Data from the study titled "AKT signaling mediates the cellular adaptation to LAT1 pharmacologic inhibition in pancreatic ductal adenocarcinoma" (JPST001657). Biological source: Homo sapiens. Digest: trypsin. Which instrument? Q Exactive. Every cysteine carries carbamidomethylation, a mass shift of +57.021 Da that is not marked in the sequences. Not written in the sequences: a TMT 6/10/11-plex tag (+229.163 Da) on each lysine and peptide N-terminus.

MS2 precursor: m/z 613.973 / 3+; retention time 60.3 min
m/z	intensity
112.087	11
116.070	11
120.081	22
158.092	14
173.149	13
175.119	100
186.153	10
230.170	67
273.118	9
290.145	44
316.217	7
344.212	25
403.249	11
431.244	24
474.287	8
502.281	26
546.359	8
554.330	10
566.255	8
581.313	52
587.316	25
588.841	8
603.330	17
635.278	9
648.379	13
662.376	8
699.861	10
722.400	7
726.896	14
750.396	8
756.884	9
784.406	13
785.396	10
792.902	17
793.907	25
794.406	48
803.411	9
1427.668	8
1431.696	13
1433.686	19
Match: NSATFKS[Phospho]FEDR (confidence 0.99)
Elemental formula: C72[13C]8H125N18[15N]2O27P | Theoretical neutral mass: 1838.8970 Da | Bond coverage: 9 of 10 | Source protein: Tumor protein D54 (TPD52L2, O43399) | Protein's organism: Homo sapiens | Neutral mass: 1838.897 Da | Order not shown by the fragments: F8-E9
Peak identities:
175.119 y1+
230.170 tag ion
581.313 parent-H3PO4+++
290.145 y2+
502.281 b3+
344.212 b1+
431.244 b2+
120.081 imm(F)
603.330 b4+
726.896 b9-H3PO4++
158.092 y1-NH3+
784.406 b10-H3PO4++
112.087 imm(R-NH3)
403.249 a2+
699.861 y10-H3PO4++
554.330 b6++
635.278 y5-H3PO4+
273.118 y2-NH3+
662.376 b8-H3PO4++
588.841 b7-H3PO4++
750.396 b5+
566.255 y4+
474.287 a3+
316.217 a1+
722.400 a5+